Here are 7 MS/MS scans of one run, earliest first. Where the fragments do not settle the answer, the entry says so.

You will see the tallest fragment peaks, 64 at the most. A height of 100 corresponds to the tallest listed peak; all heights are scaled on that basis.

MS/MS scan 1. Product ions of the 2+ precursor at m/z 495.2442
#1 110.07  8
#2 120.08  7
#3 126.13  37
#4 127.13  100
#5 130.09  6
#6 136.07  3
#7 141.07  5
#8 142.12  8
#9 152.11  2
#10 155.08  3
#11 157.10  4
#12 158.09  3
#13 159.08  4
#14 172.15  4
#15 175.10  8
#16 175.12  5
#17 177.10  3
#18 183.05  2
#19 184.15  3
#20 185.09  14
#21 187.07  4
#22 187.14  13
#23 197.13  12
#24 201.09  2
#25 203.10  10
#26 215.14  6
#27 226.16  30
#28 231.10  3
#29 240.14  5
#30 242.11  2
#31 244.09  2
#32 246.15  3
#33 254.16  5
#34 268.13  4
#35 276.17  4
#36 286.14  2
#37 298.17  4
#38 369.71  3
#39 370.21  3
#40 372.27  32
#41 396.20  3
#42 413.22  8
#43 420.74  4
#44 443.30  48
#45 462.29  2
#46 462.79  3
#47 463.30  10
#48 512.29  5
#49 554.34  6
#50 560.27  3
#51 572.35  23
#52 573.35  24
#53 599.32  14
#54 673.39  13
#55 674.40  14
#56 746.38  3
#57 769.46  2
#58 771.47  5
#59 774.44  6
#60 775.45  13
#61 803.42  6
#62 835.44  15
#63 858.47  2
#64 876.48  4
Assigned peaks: 175.12 -> y1 | 276.17 -> y2 | 413.22 -> y3 | 512.29 -> y4 | 599.32 -> y5 | 746.38 -> y6 | 803.42 -> y7 | 187.07 -> b2 | 244.09 -> b3 | 158.09 -> y1-NH3 | 396.20 -> y3-NH3 | 159.08 -> a2 | 110.07 -> imm(H) | 120.08 -> imm(F)
Matches: {"ADGFSVHTR": "90%"}
Mods: none
Error: +1.2 ppm
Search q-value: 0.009

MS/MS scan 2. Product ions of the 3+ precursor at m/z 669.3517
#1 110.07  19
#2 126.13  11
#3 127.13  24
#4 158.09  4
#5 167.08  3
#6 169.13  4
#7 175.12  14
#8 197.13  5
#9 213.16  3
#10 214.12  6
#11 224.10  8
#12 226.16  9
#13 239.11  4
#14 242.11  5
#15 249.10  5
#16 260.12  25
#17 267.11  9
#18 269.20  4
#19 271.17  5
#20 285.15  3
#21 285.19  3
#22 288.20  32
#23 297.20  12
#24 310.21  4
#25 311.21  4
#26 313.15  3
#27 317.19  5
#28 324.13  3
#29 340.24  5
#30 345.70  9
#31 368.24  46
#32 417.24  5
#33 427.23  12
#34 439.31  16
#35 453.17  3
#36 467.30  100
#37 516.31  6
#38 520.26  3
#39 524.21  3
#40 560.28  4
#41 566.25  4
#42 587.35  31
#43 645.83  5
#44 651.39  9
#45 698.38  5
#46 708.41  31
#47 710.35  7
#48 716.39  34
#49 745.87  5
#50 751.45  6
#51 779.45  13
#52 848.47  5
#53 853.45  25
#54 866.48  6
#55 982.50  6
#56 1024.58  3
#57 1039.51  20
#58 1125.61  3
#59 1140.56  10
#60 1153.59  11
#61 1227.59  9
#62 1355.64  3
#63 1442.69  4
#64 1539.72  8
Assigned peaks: 175.12 -> y1 | 288.20 -> y2 | 417.24 -> y3 | 853.45 -> y7 | 427.23 -> y7 2+ | 158.09 -> y1-NH3 | 271.17 -> y2-NH3 | 324.13 -> int(ADH) | 453.17 -> int(ADHE) | 110.07 -> imm(H)
Matches: {"GTDIVLGGNPDILADHELR as its M+1 isotope": "75%"}

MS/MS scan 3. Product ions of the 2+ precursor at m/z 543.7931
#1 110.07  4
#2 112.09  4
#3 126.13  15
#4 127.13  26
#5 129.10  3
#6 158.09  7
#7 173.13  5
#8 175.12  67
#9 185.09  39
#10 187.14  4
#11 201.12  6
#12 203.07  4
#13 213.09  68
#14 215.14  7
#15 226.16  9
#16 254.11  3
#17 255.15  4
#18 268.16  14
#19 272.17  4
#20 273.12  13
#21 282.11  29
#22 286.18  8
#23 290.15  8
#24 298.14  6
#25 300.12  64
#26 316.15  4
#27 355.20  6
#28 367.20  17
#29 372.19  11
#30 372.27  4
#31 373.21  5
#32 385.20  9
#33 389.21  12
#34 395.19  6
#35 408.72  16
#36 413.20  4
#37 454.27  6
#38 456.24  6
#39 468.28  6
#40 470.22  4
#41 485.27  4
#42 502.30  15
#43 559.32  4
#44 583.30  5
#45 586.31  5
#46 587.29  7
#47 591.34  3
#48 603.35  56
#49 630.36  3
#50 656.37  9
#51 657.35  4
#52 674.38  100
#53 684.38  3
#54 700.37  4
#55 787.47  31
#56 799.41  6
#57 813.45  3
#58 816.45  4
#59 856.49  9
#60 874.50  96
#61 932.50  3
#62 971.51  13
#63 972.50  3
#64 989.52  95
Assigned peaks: 175.12 -> y1 | 290.15 -> y2 | 389.21 -> y3 | 502.30 -> y4 | 603.35 -> y5 | 674.38 -> y6 | 787.47 -> y7 | 874.50 -> y8 | 989.52 -> y9 | 213.09 -> b2 | 300.12 -> b3 | 413.20 -> b4 | 158.09 -> y1-NH3 | 273.12 -> y2-NH3 | 372.19 -> y3-NH3 | 485.27 -> y4-NH3 | 586.31 -> y5-NH3 | 656.37 -> y6-H2O | 657.35 -> y6-NH3 | 856.49 -> y8-H2O | 971.51 -> y9-H2O | 972.50 -> y9-NH3 | 282.11 -> b3-H2O | 395.19 -> b4-H2O | 185.09 -> a2 | 173.13 -> int(SL-CO) | 187.14 -> int(TL-CO) | 201.12 -> int(SL) | 203.07 -> int(DS) | 215.14 -> int(TL) | 268.16 -> int(LAT-H2O) | 286.18 -> int(LAT) | 298.14 -> int(DSL-H2O) | 316.15 -> int(DSL) | 373.21 -> int(SLAT) | 112.09 -> imm(R-NH3)
Matches: {"PDSLATLVDR": "99%"}
Mods: none
Error: -0.0 ppm
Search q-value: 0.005

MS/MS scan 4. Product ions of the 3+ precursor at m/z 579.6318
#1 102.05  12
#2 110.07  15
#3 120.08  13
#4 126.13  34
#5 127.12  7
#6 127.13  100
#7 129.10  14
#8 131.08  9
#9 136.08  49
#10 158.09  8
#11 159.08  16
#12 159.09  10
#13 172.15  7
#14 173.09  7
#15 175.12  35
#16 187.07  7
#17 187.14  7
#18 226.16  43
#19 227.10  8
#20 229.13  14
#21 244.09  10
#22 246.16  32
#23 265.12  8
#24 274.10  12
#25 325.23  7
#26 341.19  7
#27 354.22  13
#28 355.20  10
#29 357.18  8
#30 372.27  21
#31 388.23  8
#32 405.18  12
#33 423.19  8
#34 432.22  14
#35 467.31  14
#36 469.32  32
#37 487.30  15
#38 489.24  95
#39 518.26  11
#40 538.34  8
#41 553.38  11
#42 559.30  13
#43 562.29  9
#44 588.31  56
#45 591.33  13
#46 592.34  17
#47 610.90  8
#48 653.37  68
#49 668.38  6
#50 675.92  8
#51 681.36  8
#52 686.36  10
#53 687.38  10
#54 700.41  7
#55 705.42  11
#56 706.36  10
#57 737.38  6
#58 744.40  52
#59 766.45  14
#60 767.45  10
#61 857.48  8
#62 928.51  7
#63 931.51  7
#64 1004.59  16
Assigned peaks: 175.12 -> y1 | 246.16 -> y2 | 432.22 -> y4 | 489.24 -> y5 | 588.31 -> y6 | 687.38 -> y7 | 744.40 -> y8 | 857.48 -> y9 | 928.51 -> y10 | 159.08 -> b2 | 423.19 -> b4 | 158.09 -> y1-NH3 | 229.13 -> y2-NH3 | 405.18 -> b4-H2O | 518.26 -> b5-H2O | 131.08 -> a2 | 244.09 -> int(GGE) | 274.10 -> int(SAD) | 357.18 -> int(DALG) | 102.05 -> imm(E) | 136.08 -> imm(Y)
Matches: {"SAYTLSADALGVVGGEAR": "99%"}
Mods: none
Error: -0.3 ppm
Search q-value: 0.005

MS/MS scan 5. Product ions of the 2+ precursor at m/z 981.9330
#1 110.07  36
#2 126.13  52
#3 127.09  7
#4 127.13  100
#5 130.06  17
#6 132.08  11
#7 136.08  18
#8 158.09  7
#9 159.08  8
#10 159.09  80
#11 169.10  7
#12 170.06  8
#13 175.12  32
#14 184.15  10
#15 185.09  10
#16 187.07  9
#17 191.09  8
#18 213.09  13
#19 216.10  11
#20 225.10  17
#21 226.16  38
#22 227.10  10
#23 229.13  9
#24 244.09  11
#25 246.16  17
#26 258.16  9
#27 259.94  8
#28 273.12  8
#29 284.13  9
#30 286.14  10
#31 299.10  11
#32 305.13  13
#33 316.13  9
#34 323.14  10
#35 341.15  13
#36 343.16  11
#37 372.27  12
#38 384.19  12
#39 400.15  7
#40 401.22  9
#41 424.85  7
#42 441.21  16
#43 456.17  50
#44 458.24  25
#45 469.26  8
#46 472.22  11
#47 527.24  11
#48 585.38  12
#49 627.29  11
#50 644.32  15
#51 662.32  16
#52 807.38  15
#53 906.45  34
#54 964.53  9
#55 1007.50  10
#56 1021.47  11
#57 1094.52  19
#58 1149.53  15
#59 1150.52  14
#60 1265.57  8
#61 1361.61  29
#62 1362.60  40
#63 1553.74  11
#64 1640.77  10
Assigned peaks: 175.12 -> y1 | 401.22 -> y3 | 458.24 -> y4 | 644.32 -> y5 | 807.38 -> y6 | 906.45 -> y7 | 1021.47 -> y8 | 1150.52 -> y9 | 1362.60 -> y11 | 187.07 -> b2 | 286.14 -> b3 | 472.22 -> b4 | 158.09 -> y1-NH3 | 384.19 -> y3-NH3 | 441.21 -> y4-NH3 | 627.29 -> y5-NH3 | 159.08 -> a2 | 284.13 -> int(GPE) | 136.08 -> imm(Y) | 159.09 -> imm(W)
Matches: {"ADVWEPDQ(+0.98)DVYWGPER": "65%", "ADVWEPDQDVYWGPER as its M+1 isotope": "30%"}
A deamidated peptide is hard to tell from a heavier isotope of the unmodified one.

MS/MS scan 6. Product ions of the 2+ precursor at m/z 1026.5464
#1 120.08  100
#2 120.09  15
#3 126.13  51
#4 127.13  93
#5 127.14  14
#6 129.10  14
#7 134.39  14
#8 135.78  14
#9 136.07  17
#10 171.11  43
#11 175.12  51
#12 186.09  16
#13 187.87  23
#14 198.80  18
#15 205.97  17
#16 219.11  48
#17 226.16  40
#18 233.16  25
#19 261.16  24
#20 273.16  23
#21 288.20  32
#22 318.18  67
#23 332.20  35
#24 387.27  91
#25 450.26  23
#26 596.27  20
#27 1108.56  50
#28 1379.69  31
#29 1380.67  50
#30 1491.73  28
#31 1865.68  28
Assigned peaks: 175.12 -> y1 | 387.27 -> y3 | 1108.56 -> y9 | 1379.69 -> y12 | 171.11 -> b2 | 318.18 -> b3 | 186.09 -> int(QG) | 219.11 -> int(AF) | 233.16 -> int(FL-CO) | 261.16 -> int(FL) | 332.20 -> int(AFL) | 120.08 -> imm(F) | 136.07 -> imm(Y)
Matches: {"VAFLLQGVDNVYETDLVR as its M+1 isotope": "80%"}

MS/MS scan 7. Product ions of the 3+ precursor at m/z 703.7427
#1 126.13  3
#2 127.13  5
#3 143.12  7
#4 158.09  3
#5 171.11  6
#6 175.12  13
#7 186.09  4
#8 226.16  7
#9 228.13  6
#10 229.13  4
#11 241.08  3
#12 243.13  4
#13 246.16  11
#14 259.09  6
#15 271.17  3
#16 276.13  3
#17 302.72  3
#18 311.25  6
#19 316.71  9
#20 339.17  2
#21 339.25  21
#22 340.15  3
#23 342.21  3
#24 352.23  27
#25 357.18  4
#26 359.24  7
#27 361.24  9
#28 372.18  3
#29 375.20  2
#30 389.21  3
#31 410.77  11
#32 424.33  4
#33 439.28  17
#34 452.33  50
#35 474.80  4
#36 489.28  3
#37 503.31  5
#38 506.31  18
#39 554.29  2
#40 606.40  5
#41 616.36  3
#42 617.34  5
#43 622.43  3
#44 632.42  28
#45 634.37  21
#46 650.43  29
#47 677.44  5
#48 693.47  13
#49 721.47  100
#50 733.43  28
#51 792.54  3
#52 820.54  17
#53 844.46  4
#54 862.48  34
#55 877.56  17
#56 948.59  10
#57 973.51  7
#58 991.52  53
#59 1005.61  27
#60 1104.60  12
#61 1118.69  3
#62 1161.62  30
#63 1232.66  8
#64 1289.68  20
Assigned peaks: none
Matches: no reliable match

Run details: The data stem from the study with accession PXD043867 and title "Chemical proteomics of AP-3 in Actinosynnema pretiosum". Source species: Actinosynnema pretiosum. Mycelial lysate incubated with probe, UV 365 nm crosslinking, click to biotin-azide, streptavidin enrichment, on-bead trypsin digestion, TMT 126 (dead-YNE) / 127 (QG-YNE) labelling; nanoLC PepMap C18, Orbitrap Fusion Lumos. The sample was digested using trypsin. The instrument in this experiment was Orbitrap Fusion Lumos; ions were fragmented by HCD.